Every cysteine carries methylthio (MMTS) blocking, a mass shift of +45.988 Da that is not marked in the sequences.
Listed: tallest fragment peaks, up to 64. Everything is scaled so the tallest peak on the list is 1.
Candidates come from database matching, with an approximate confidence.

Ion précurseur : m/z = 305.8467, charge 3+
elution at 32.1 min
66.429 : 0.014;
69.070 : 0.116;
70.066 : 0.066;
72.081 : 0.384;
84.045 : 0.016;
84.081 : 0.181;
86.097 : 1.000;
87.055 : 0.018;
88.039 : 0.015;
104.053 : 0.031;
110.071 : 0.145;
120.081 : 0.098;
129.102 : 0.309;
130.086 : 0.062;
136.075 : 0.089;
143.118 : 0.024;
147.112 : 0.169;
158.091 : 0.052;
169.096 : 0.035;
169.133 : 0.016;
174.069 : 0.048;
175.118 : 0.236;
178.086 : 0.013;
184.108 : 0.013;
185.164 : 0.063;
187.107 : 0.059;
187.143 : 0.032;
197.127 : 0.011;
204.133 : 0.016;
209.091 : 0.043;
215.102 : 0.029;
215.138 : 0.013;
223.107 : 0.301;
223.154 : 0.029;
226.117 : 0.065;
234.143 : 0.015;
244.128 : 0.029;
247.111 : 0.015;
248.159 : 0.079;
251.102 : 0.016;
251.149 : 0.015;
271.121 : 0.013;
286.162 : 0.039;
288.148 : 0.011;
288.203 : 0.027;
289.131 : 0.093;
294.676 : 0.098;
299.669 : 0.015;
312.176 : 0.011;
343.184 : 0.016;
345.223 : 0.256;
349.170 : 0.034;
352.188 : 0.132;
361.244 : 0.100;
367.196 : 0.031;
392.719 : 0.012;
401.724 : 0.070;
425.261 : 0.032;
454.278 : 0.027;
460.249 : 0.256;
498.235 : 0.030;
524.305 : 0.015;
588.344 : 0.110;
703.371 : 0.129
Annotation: 175.118: y1 +R, 288.203: y2 +I, 345.223: y3 +G, 460.249: y4 +D, 588.344: y5 +K, 294.676: y5^2, 703.371: y6 +D, 352.188: y6^2, 401.724: y7^2 +V, 158.091: y1-NH3, 343.184: y6-H2O^2, 392.719: y7-H2O^2, 185.164: a2, 187.107: internal-VD-CO, 215.102: internal-VD, 244.128: internal-DK, 72.081: immonium V, 84.081: immonium K-NH3, 86.097: immonium L/I, 88.039: immonium D
Proposed peptide: IVDKDGIR (prob. 99%)
Chemical formula: C39H70N12O13
Mass error: -0.3 ppm
Matched intensity: 57%
Cleavages seen: 7 of 7
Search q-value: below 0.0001
Order not fixed by the main ion series: none

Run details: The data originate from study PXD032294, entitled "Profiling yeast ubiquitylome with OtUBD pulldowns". Organism(s): Saccharomyces cerevisiae. The sample: material: whole cell lysate, affinity pulldown eluate; medium: YPD; time: mid-exponential phase. Digest: trypsin. The spectra were recorded on Q Exactive.